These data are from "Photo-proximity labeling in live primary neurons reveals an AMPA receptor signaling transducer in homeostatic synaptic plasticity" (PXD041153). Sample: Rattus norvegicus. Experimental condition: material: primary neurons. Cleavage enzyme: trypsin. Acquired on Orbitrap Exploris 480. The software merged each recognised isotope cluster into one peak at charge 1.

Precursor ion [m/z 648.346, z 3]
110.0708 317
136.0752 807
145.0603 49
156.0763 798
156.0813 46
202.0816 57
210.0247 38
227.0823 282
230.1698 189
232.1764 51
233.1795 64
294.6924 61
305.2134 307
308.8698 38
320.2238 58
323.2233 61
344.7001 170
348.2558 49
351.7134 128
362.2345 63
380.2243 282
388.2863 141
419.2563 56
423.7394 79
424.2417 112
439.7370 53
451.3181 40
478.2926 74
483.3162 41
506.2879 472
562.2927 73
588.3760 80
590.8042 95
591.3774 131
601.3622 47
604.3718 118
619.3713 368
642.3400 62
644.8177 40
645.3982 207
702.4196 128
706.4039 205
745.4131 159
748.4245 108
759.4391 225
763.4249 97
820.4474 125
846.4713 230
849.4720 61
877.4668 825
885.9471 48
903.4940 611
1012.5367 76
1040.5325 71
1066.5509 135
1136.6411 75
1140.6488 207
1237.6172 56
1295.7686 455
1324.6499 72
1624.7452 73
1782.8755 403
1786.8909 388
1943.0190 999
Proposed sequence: (+304.21)-GGSISGGGYGSGGGK(+304.21)H (prob. 99%)
Chemical formula: C70[13C]14H133N21[15N]4O27
Intensity explained: 73%
Species: Homo sapiens
Measured neutral mass: 1942.016 Da
Residues whose order the peaks leave open: none
Annotated peaks:
1943.0190 parent
877.4668 b8
136.0752 imm Y
156.0763 y1
903.4940 y7
506.2879 b3
619.3713 b4
110.0708 imm H
305.2134 whole tag
380.2243 y5(2+)
846.4713 y6
759.4391 y5
645.3982 y3
706.4039 b5
745.4131 b6-18
1066.5509 y8
591.3774 a4
351.7134 y4(2+)
702.4196 y4
820.4474 b7
604.3718 internal GGGK(+304.21)
763.4249 b6
590.8042 y10(2+)
588.3760 y2
423.7394 y6(2+)
1012.5367 a9
478.2926 a3
562.2927 y9(2+)
1324.6499 y12
1040.5325 b9
362.2345 b1
642.3400 parent-18(3+)
849.4720 a8
294.6924 y2(2+)
202.0816 internal SGG
419.2563 b2
1237.6172 y11
145.0603 internal GS
601.3622 b4-18